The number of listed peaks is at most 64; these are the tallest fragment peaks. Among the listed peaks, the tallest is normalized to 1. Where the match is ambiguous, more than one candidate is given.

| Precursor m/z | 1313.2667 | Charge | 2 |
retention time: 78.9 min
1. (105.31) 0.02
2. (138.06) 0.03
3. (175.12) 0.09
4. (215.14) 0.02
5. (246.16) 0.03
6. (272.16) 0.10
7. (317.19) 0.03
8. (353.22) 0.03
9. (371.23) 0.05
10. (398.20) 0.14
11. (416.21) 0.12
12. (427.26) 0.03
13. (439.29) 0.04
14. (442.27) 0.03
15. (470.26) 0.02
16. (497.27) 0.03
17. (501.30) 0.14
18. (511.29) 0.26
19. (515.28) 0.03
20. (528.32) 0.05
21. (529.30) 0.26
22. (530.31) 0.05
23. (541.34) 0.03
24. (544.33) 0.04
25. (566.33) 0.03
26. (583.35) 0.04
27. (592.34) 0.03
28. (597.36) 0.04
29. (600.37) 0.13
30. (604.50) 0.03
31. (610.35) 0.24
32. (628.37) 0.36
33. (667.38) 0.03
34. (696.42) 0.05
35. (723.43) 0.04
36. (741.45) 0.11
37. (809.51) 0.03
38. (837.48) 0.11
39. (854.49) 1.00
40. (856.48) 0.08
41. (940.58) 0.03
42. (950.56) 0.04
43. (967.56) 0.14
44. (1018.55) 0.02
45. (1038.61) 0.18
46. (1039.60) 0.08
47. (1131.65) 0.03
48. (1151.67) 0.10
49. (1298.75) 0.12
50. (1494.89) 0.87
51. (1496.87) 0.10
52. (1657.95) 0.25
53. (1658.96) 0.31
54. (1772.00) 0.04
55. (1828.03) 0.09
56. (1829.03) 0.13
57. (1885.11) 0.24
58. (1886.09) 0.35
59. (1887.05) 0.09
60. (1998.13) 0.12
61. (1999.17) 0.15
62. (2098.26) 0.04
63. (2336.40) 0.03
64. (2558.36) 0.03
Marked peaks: 175.12: y1; 246.16: y2; 317.19: y3; 544.33: y6; 854.49: y9; 967.56: y10; 1038.61: y11; 1151.67: y12; 1298.75: y13; 1494.89: y15; 1657.95: y16; 1828.03: y18; 1998.13: y20; 416.21: b5; 529.30: b6; 628.37: b7; 741.45: b8; 1131.65: b12; 1658.96: b17; 398.20: b5-H2O; 511.29: b6-H2O; 610.35: b7-H2O; 723.43: b8-H2O; 837.48: b10-H2O; 950.56: b11-H2O; 501.30: a6; 600.37: a7; 215.14: internal-LT; 272.16: internal-GLT; 371.23: internal-TGLV; 528.32: internal-PVFLA; 1829.03: y18 iso1
Possible identities:
#1 SGLTGLVIGGLYPVFLAIPVNGGLAAR - 99%
Chemical formula: C123H201N31O32
Explained intensity: 75%
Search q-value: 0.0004
Protein match: Transmembrane protein 126A (TMEM126A, Q9H061)
Protein's organism: Homo sapiens
Residues whose order the peaks leave open: S1-G5, G10-L11, P13-V14, P19-N21, G22-L24

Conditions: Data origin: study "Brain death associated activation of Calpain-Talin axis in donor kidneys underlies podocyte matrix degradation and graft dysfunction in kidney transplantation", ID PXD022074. Organism: Homo sapiens. Proteolysis was carried out with trypsin. MS used: Q Exactive HF.